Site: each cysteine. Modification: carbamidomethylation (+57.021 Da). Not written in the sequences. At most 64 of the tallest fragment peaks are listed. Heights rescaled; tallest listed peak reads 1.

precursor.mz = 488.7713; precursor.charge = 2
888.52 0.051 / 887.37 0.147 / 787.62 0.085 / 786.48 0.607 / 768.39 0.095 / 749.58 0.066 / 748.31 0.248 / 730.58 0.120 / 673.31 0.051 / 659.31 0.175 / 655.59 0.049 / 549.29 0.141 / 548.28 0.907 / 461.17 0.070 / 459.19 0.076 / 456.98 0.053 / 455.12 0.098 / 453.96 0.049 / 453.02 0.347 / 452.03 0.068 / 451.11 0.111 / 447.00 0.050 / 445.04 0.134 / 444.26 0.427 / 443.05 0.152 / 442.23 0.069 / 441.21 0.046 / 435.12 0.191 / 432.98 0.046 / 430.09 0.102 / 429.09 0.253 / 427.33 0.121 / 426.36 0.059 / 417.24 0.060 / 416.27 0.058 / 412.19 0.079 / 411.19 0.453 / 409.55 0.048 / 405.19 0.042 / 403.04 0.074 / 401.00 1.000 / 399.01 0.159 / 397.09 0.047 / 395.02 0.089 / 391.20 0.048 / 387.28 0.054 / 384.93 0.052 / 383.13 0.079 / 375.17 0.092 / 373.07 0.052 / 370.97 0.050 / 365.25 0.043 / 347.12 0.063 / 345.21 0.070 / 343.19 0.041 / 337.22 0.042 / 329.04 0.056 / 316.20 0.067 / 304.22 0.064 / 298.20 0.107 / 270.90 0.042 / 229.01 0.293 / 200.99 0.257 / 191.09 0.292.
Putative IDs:
- DISLPFITA | secure, 99%
Mods: none
Monoisotopic mass: 975.5277 Da
Precursor error: +0.4 ppm
Intensity explained: 47%
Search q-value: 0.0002
Protein match: Iron-sulfur cluster biogenesis chaperone, mitochondrial (ssc1, P22774)
Protein's organism: Schizosaccharomyces pombe
Observed mass: 975.528 Da
Residues the ladder does not order: D1-I2
Fragment assignments:
| m/z | ion |
|---|---|
| 191.09 | y2 |
| 304.22 | y3 |
| 451.11 | y4 |
| 548.28 | y5 |
| 748.31 | y7 |
| 229.01 | b2 |
| 316.20 | b3 |
| 429.09 | b4 |
| 673.31 | b6 |
| 786.48 | b7 |
| 887.37 | b8 |
| 411.19 | b4-18 |
| 768.39 | b7-18 |
| 200.99 | a2 |
| 412.19 | b4-18 M+1 |
| 430.09 | b4 M+1 |
| 549.29 | y5 M+1 |
| 787.62 | b7 M+1 |
| 888.52 | b8 M+1 |

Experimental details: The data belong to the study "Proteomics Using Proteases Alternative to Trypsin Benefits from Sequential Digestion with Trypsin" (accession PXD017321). The sample derives from Schizosaccharomyces pombe OY26. The sample: strain: oy26; material: whole cell lysate; extract: in-gel digest with AspN. The peptides come from proteins digested with Asp-N. Instrument: LTQ Orbitrap Elite; fragmentation: CID. The fragment scans are low resolution (about ±0.5 m/z).